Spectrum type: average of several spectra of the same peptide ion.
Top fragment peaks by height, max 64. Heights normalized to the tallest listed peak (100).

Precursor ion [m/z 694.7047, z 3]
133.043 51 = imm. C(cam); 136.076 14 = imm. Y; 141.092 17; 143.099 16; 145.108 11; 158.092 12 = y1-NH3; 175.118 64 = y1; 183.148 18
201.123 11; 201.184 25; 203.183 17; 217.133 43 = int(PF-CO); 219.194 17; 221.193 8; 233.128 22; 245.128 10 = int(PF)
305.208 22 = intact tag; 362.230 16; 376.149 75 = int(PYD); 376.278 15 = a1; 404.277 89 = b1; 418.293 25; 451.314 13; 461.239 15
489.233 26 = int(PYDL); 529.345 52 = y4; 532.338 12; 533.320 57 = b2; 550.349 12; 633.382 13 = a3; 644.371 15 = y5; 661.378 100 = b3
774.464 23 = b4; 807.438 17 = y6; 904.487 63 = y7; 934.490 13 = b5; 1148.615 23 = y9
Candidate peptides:
1. (+304.21)-VEQLC(+57.02)PFPYDLIQR 0.99
Formula: C88[13C]7H148N23[15N]O26S
Explained intensity: 76%
Stretches of unproven order: P6-F7, L11-Q13

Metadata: The sample comes from Arabidopsis thaliana. Fragmented using HCD.